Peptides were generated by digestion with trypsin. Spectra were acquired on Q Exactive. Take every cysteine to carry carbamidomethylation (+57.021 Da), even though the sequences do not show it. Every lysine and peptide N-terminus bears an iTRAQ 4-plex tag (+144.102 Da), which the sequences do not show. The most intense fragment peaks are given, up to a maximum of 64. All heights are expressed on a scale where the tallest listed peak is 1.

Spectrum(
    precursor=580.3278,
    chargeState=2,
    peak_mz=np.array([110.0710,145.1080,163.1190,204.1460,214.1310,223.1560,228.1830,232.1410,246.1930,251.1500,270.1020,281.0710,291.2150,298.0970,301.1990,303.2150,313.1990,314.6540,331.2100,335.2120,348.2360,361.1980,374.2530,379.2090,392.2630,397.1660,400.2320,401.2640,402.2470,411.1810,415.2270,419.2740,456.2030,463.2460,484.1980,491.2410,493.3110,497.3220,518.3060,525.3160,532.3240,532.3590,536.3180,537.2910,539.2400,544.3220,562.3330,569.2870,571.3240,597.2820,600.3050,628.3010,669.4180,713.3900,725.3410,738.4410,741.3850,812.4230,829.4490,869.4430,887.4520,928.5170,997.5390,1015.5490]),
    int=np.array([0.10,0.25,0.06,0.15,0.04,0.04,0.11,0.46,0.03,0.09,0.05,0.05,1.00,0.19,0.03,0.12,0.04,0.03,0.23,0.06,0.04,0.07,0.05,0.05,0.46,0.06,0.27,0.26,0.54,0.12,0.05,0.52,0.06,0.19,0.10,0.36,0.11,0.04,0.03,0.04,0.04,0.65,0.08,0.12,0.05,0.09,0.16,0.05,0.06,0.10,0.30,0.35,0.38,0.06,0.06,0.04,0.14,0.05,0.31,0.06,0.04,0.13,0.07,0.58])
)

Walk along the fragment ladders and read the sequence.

Neutral mass 1158.641 Da (precursor m/z 580.3278, 2+).

y series from the C-terminal end, starting value H2O + H+ (19.018):
y1 291.2150: +272.1972 = K(+144.10)
y2 419.2740: +128.0590 = Q
y3 532.3590: +113.0850 = L/I
y4 669.4180: +137.0590 = H
y5 829.4490: +160.0310 = C(+57.02)
y6 928.5170: +99.0680 = V
Subtract the last y ion from the whole peptide (MH+): 231.13 = S with the terminal +144.10

For the b series, read from the N-terminus and start from a proton (1.007):
b1 232.1410: +231.1337 = S with the terminal +144.10
b2 331.2100: +99.0690 = V
b3 491.2410: +160.0310 = C(+57.02)
b4 628.3010: +137.0600 = H
b5 741.3850: +113.0840 = L/I
b6 869.4430: +128.0580 = Q
Subtracting water and the last b ion from MH+: 272.19 = K(+144.10)

Matched peptide: SVCHLQK. Calculated mass: 1158.642 Da. These steps cannot tell L from I.

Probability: 0.99
Peak labels: 110.0710 (immonium H), 145.1080 (tag ion), 204.1460 (a(1)), 223.1560 (int HL-CO), 232.1410 (b(1)), 251.1500 (int HL), 270.1020 (int CH-CO), 291.2150 (y(1)), 298.0970 (int CH), 303.2150 (a(2)), 313.1990 (b(2)-H2O), 314.6540 (b(4)^2+), 331.2100 (b(2)), 335.2120 (y(4)^2+), 379.2090 (int HLQ), 397.1660 (int VCH), 401.2640 (y(2)-H2O), 402.2470 (y(2)-NH3), 411.1810 (int CHL), 415.2270 (y(5)^2+), 419.2740 (y(2)), 463.2460 (a(3)), 491.2410 (b(3)), 532.3590 (y(3)), 539.2400 (int CHLQ), 571.3240 (precursor-H2O^2+), 600.3050 (a(4)), 628.3010 (b(4)), 669.4180 (y(4)), 713.3900 (a(5)), 741.3850 (b(5)), 812.4230 (y(5)-NH3), 829.4490 (y(5)), 869.4430 (b(6)), 928.5170 (y(6))